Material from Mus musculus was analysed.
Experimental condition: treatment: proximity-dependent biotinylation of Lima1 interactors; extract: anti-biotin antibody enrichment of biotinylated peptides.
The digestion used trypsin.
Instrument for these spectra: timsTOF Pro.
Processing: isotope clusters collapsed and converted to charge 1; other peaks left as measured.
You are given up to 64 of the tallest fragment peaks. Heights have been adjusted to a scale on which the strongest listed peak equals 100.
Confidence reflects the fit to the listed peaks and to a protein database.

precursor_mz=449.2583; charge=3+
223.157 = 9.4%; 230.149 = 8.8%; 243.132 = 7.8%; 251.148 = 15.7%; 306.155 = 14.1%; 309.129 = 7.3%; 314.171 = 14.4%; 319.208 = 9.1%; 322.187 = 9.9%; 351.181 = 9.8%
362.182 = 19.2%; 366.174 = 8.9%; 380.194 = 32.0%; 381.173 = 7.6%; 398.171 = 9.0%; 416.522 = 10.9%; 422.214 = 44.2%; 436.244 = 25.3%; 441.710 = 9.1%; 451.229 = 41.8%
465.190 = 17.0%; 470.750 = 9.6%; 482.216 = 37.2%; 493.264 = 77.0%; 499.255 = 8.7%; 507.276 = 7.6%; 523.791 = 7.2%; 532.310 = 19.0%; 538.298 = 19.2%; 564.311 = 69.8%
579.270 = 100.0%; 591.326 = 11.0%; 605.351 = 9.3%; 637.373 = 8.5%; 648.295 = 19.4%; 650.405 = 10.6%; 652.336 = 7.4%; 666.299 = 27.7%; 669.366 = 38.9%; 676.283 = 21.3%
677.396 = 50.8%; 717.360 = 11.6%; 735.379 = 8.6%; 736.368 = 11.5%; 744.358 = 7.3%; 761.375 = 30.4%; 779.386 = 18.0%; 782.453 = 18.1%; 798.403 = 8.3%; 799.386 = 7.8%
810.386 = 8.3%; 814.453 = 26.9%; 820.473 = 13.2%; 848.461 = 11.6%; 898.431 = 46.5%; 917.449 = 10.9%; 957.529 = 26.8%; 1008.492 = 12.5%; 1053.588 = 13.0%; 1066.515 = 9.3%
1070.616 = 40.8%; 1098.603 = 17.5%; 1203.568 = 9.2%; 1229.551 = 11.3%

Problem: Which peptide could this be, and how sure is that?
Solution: HIEALLHGNITK
Assignment confidence: 99%
Other possibilities: -

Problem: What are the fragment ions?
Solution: y5 532.310, y6 +H 669.366, y7 +L 782.453, b2 +HI 251.148, b3 +E 380.194, b4 +A 451.229, b5 +L 564.311, b6 +L 677.396, b7 +H 814.453, b8(2+) +G 436.244, b9(2+) +N 493.264, b10 +I 1098.603, y2-H2O 230.149, y6-NH3 652.336, b3-H2O 362.182, b11-H2O(2+) 591.326, a2 223.157, a10 1070.616, int HGN 309.129, int IEA 314.171, int LHGN 422.214

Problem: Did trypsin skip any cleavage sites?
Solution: The peptide contains none.

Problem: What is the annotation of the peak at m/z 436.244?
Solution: m/z 436.244 is assigned as b8(2+), that is, the first 8 residues (HIEALLHG), charge 2+.